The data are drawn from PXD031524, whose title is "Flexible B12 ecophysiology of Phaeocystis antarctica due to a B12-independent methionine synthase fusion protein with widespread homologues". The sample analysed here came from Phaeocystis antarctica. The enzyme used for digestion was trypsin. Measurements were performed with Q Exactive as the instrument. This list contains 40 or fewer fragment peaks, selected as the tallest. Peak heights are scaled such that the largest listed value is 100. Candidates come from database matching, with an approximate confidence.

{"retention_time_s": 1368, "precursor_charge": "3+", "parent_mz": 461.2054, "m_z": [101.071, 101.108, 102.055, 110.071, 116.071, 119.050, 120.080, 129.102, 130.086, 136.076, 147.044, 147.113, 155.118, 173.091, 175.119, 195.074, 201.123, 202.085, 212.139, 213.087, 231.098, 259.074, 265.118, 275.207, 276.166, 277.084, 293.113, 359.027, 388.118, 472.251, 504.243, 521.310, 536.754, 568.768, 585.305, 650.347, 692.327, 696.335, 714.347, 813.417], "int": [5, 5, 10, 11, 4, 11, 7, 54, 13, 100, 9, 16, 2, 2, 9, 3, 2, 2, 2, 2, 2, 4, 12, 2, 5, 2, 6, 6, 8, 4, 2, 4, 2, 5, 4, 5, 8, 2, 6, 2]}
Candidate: YEEM[Oxidation]VEYM[Oxidation]KK
ID confidence: 99%
Competing matches: -
Chemical formula: C60H92N12O21S2
Observed mass: 1380.594 Da
Residues whose order the peaks leave open: Y1-E2, E3-M4, Y7-M8
Identified fragments:
- y1, 147.113
- y2, 275.207
- y4, 585.305
- y5, 714.347
- y6, 813.417
- b2, 293.113
- y1-H2O, 129.102
- y1-NH3, 130.086
- y4-CH4SO, 521.310
- y5-CH4SO, 650.347
- y5-H2O, 696.335
- a2, 265.118
- internal-EM[Oxidation]-H2O, 259.074
- internal-EM[Oxidation], 277.084
- imm. K, 101.108
- imm. E, 102.055
- imm. Y, 136.076